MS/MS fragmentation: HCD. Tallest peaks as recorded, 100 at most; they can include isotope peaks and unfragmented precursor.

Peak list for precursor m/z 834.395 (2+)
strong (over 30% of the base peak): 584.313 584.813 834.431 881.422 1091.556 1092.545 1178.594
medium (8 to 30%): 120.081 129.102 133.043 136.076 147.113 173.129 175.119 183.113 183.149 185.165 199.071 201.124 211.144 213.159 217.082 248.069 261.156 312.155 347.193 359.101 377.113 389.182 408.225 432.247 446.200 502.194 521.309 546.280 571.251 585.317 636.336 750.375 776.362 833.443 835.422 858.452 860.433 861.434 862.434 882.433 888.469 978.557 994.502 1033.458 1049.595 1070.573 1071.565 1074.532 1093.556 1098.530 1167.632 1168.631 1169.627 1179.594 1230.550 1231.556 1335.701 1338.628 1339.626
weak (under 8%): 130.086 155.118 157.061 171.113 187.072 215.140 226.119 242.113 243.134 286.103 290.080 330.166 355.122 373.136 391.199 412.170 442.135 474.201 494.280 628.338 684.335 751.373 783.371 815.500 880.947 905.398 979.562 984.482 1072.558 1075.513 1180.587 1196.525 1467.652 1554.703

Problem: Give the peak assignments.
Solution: 147.113 (y1) | 261.156 (y2) | 408.225 (y3) | 521.309 (y4) | 636.336 (y5) | 750.375 (y6) | 881.422 (y7) | 994.502 (y8) | 1091.556 (y9) | 546.280 (y9²⁺) | 1178.594 (y10) | 1338.628 (y11) | 1467.652 (y12) | 1554.703 (y13) | 201.124 (b2) | 330.166 (b3) | 129.102 (y1-H2O) | 130.086 (y1-NH3) | 391.199 (y3-NH3) | 1074.532 (y9-NH3) | 183.113 (b2-H2O) | 312.155 (b3-H2O) | 173.129 (a2) | 183.149 (internal PL-CO) | 199.071 (internal SE-H2O) | 211.144 (internal PL) | 217.082 (internal SE) | 248.069 (internal C[+57.0215]S) | 290.080 (internal EC[+57.0215]) | 359.101 (internal SEC[+57.0215]-H2O) | 377.113 (internal SEC[+57.0215]) | 474.201 (internal LMND) | 571.251 (internal PLMND) | 684.335 (internal PLMNDI) | 120.081 (imm(F)) | 133.043 (imm(C(cam))) | 751.373 (y6+i) | 1179.594 (y10+i) | 1339.626 (y11+i)

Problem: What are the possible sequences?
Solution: LSEC[+57.0215]SPLMNDIFNK
Assignment confidence: 99%

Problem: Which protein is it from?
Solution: Coatomer subunit beta (COPB1, P53618), residues 620 to 633.

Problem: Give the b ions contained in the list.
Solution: b2 and b3.

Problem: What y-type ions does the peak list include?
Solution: y1, y2, y3, y4, y5, y6, y7, y8, y9, y10, y11, y12 and y13.

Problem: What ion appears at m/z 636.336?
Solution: Peak at m/z 636.336, assigned y5: the last 5 residues (DIFNK), charge 1+.